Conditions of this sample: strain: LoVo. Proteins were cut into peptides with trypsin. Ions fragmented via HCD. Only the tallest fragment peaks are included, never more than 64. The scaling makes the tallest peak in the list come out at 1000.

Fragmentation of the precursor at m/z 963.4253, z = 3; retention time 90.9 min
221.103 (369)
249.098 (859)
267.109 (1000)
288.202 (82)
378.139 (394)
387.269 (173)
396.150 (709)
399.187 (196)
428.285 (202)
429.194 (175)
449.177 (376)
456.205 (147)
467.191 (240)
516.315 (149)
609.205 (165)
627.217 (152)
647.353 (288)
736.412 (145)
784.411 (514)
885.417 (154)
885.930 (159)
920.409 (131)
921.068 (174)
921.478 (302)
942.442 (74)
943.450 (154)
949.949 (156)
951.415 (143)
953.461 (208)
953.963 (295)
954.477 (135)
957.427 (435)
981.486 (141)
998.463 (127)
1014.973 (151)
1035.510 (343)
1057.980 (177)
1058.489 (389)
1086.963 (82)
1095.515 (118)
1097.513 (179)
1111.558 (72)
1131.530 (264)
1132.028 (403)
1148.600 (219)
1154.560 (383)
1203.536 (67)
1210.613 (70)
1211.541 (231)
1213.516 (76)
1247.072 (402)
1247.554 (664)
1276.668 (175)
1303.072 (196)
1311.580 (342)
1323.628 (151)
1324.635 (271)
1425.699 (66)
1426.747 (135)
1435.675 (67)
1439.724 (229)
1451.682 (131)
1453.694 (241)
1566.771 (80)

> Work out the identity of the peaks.
288.202 is y2 +LR | 387.269 is y3 +V | 516.315 is y4 +E | 647.353 is y5 +M | 784.411 is y6 +H | 921.478 is y7 +H | 1035.510 is y8 +N | 1148.600 is y9 +L | 1276.668 is y10 +Q | 1439.724 is y11 +Y | 885.417 is y14^2 +GC(cam)L | 949.949 is y15^2 +E | 1057.980 is y17^2 +SE | 1131.530 is y18^2 +F | 1211.541 is y19^2 +C(cam) | 1247.072 is y20^2 +A | 1311.580 is y21^2 +E | 920.409 is y22^3 +H | 267.109 is b2 +EH | 396.150 is b3 +E | 467.191 is b4 +A | 627.217 is b5 +C(cam) | 1303.072 is y21-NH3^2 | 249.098 is b2-H2O | 378.139 is b3-H2O | 449.177 is b4-H2O | 609.205 is b5-H2O | 957.427 is parent-H2O^3 | 1058.489 is y17^2 M+1 | 1132.028 is y18^2 M+1

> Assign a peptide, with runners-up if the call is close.
EHEAC(cam)FSEEGC(cam)LYQLNHHMEVLR, probability 0.99